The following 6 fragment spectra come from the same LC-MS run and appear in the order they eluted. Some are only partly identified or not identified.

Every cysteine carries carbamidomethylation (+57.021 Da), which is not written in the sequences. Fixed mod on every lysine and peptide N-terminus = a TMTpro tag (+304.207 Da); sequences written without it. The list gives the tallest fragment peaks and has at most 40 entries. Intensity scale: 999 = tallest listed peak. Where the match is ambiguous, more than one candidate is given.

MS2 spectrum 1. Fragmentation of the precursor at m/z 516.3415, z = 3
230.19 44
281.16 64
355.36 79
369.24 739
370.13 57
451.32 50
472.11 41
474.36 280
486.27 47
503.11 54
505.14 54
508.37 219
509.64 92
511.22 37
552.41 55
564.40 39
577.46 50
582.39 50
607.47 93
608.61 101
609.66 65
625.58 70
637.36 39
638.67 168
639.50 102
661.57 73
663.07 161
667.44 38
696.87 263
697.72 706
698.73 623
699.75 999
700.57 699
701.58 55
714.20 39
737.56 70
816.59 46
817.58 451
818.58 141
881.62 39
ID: unidentified

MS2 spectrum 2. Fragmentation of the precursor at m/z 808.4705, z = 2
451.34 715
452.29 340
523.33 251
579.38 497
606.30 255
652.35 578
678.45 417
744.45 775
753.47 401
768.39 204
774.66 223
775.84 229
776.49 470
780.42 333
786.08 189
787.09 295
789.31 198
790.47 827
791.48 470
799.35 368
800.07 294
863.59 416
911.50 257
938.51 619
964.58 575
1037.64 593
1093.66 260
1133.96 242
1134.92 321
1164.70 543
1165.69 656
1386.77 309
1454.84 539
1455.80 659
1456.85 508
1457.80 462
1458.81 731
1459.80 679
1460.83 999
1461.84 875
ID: IQMVSSSQK (possible)
Ion assignments:
| m/z | ion |
|---|---|
| 451.34 | y1 |
| 579.38 | y2 |
| 753.47 | y4 |
| 776.49 | b4 |
| 863.59 | b5 |
| 1037.64 | b7 |
| 1165.69 | b8 |
| 799.35 | p-H2O++ |

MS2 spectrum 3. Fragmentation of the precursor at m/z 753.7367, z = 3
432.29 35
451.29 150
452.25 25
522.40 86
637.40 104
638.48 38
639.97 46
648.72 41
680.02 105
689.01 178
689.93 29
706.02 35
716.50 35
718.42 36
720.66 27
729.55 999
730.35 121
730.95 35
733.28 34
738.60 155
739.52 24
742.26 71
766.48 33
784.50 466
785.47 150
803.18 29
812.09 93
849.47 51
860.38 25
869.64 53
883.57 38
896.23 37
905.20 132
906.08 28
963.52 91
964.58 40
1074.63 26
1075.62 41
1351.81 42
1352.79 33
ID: unknown

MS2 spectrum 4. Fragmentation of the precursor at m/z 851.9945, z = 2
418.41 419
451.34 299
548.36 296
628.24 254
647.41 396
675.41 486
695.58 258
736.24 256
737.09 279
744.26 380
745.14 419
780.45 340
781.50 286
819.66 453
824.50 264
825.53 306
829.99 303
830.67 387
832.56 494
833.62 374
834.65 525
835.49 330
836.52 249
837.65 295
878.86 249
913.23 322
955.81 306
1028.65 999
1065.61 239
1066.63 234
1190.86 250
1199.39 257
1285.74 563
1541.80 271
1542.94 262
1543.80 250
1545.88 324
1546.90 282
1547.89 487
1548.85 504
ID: unassigned

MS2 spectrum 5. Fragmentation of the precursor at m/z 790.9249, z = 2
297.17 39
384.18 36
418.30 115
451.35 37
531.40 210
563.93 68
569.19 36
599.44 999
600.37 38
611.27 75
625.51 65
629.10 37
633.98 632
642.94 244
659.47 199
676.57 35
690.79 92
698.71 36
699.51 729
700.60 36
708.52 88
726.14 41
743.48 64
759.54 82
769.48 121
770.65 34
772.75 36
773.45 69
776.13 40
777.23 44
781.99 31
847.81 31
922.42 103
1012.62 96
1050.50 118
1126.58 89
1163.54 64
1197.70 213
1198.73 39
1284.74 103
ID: no confident match

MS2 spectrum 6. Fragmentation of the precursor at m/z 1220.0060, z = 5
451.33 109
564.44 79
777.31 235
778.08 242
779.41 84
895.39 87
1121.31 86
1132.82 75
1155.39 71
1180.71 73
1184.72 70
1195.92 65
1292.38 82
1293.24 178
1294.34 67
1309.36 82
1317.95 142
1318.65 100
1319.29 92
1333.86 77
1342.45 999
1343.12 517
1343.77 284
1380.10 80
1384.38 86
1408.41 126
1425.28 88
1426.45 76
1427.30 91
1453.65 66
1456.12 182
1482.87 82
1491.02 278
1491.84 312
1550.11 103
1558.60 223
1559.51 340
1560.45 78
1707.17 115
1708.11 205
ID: no confident match

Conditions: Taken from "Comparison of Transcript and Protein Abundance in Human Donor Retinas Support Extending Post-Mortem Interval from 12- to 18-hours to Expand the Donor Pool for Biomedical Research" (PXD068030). Species of origin: Homo sapiens. Recorded for this sample: material: retina (macular punch inferior to fovea); mixed in multiplex: post-mortem interval 12 h and 18 h, 7 donors; fraction: high pH fraction 27% acetonitrile. Proteins were subjected to digestion with trypsin. Note that the data were acquired on Orbitrap Eclipse with CID fragmentation. MS2 resolution: low (0.5 m/z tolerance).